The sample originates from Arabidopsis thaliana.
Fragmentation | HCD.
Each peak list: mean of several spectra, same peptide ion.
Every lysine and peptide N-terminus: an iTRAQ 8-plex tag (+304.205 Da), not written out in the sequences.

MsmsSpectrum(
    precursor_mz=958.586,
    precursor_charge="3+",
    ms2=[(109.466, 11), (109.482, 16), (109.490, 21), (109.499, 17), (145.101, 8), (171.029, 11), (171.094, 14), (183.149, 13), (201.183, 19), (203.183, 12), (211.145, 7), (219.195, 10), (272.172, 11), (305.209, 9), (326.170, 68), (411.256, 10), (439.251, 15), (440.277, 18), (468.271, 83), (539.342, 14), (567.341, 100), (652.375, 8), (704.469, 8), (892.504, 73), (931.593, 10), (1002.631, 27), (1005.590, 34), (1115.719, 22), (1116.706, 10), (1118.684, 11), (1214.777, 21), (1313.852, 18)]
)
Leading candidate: YVPLDLLQGASVVVLANLKPR
Est. probability: 99%
PTMs: only the fixed ones | Chemical formula: C119[13C]14H225N33[15N]2O34 | Monoisotopic mass: 2872.7364 Da | Matched intensity: 78% | Cleavages seen: 12 of 20
Peak annotations: 567.341 -> b2 | 468.271 -> b1 | 892.504 -> b5 | 326.170 -> int PLD | 1005.590 -> b6 | 1002.631 -> y6 | 1115.719 -> y7 | 1214.777 -> y8 | 1313.852 -> y9 | 440.277 -> a1 | 439.251 -> int PLDL | 539.342 -> a2 | 183.149 -> int PL-28 | 1118.684 -> b7 | 272.172 -> y2 | 931.593 -> y5 | 1116.706 -> y7 isotope | 305.209 -> tag ion | 704.469 -> y3 | 211.145 -> int PL